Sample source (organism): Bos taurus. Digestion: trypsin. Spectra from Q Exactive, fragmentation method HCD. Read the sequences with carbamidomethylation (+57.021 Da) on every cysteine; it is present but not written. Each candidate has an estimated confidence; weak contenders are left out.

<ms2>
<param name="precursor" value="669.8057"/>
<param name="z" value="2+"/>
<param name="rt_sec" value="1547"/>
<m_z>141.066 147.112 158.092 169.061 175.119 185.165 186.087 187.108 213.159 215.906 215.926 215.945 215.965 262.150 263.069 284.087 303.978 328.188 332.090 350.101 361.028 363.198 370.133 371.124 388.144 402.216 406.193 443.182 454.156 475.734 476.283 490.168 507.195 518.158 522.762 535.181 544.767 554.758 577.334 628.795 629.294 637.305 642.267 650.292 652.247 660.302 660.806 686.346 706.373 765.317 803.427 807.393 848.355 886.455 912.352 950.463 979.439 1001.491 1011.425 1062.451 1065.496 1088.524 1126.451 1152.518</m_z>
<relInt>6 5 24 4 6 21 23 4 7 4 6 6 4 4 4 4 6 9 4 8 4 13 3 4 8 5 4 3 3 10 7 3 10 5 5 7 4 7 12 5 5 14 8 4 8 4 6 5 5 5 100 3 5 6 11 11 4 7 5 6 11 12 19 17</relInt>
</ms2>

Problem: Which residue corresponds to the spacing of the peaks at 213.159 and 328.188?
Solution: Observed 115.029, residue mass 115.027, matched to aspartate (D).

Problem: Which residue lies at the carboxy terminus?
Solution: Lysine, written K.

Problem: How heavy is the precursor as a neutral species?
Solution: With 1.00728 as the proton mass, (m/z − 1.00728) × 2 = 1337.597 Da.

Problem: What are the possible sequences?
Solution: IVDVM(+15.99)DCSQQK (0.95)

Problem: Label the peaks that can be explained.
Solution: 147.112 y1; 650.292 y5; 765.317 y6; 912.352 y7; 1011.425 y8; 1126.451 y9; 213.159 b2; 328.188 b3; 848.355 y7-CH4SO; 1062.451 y9-CH4SO; 185.165 a2; 660.806 precursor-H2O++
Probable second peptide in the scan: NASDM(+15.99)PETITSR (2+, m/z 669.30): 175.119 y1; 186.087 b2; 262.150 y2; 363.198 y3; 388.144 b4; 476.283 y4; 535.181 b5; 706.373 y6; 803.427 y7; 950.463 y8; 1152.518 y10